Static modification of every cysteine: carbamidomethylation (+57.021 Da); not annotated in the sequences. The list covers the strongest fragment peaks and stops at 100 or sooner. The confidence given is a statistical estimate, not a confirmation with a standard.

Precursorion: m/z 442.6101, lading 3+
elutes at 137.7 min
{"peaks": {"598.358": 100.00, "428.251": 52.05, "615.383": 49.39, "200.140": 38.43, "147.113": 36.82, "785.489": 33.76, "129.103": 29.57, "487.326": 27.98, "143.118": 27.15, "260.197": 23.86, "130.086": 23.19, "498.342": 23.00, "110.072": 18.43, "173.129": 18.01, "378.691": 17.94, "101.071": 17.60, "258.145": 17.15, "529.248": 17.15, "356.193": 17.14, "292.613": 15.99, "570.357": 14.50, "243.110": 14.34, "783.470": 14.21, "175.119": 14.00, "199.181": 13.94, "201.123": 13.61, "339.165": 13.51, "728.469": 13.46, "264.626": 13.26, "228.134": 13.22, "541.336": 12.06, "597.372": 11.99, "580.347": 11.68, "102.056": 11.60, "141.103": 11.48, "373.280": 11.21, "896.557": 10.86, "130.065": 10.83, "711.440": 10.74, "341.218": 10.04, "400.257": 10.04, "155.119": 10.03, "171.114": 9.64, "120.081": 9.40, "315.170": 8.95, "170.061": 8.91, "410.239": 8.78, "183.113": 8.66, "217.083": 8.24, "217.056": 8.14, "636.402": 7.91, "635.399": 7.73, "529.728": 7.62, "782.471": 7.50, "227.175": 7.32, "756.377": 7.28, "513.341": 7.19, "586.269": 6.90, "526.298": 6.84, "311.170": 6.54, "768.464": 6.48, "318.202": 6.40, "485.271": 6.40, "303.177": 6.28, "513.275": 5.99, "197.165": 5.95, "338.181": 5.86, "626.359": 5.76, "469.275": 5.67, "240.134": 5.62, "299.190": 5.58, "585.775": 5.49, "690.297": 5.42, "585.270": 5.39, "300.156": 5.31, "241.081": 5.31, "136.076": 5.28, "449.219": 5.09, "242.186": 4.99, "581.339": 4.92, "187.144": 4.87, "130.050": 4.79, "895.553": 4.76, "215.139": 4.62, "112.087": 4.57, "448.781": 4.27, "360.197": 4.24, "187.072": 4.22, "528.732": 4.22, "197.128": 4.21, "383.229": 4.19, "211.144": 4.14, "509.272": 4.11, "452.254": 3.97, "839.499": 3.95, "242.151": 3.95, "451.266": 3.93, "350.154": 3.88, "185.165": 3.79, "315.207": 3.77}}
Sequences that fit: {"KEGLLGLQNLLK": 0.99}
Mods: none
Chemical formula: C60H108N16O17
Mass error: +0.5 ppm
Bond coverage: 10 of 11
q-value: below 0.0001
Neutral mass: 1324.808 Da
Order not shown by the fragments: K1-E2
Interpreted peaks: 101.071 (Imm-Q) | 102.056 (Imm-E) | 129.103 (y1-H2O) | 130.086 (y1-NH3) | 147.113 (y1) | 187.144 (y3²⁺) | 240.134 (b2-H2O) | 242.186 (y2-H2O) | 258.145 (b2) | 260.197 (y2) | 300.156 (int(EGL)) | 315.170 (b3) | 341.218 (int(NLL)) | 356.193 (int(LQN)) | 373.280 (y3) | 400.257 (a4) | 410.239 (b4-H2O) | 428.251 (b4) | 469.275 (int(LQNL)) | 487.326 (y4) | 513.341 (a5) | 541.336 (b5) | 570.357 (a6) | 580.347 (b6-H2O) | 598.358 (b6) | 615.383 (y5) | 711.440 (b7) | 728.469 (y6) | 768.464 (y7-NH3) | 785.489 (y7) | 839.499 (b8)
Probably co-isolated: NITVIFHPLLR (3+), giving 175.119 (y1) | 228.134 (b2) | 498.342 (y4) | 635.399 (y5) | 782.471 (y6) | 895.553 (y7)

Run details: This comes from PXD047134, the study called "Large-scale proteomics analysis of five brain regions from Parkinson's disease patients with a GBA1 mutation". The sample originates from Homo sapiens. Tissue lysed in 5% SDS, S-Trap digestion with trypsin, nanoUPLC C18 (T3 HSS) 150 min gradient, Q Exactive HFX, data-dependent acquisition Top20. Sample details: material: brain tissue; clinical group: idiopathic Parkinson's disease. Proteolysis: trypsin. Ion dissociation was performed by HCD.